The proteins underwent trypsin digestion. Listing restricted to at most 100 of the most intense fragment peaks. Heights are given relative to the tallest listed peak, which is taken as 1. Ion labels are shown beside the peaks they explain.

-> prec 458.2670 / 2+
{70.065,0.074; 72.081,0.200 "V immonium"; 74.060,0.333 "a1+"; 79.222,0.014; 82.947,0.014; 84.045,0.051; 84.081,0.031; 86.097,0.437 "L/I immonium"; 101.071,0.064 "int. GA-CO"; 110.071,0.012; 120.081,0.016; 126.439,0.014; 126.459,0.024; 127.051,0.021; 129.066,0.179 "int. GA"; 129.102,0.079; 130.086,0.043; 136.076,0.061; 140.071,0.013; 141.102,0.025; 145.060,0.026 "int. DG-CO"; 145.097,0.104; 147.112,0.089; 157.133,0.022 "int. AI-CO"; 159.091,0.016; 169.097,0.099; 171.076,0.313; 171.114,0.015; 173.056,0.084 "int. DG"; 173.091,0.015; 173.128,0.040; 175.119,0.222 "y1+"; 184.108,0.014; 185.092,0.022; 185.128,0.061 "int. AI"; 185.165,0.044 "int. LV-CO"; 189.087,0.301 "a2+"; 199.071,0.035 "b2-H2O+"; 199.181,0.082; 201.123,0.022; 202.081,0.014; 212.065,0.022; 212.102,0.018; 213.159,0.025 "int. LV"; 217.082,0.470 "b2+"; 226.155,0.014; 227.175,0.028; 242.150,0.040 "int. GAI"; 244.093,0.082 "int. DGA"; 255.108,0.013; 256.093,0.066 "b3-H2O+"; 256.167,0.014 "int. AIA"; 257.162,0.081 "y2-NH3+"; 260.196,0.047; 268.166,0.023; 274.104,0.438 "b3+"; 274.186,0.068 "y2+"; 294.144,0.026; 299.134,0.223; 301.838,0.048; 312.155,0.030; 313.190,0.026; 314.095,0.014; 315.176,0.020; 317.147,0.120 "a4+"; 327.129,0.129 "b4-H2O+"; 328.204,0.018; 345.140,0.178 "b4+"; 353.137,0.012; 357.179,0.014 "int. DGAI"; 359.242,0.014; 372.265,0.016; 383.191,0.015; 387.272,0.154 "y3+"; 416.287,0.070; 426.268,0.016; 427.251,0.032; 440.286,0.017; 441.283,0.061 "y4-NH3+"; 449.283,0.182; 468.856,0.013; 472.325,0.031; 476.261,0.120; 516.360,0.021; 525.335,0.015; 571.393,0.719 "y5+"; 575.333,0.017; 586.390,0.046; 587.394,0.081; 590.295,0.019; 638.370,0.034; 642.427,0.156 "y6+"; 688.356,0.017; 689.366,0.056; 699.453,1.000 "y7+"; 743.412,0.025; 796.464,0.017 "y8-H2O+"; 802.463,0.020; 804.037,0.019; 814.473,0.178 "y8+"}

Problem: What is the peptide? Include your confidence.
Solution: TDGAIALVR
Confidence: 0.99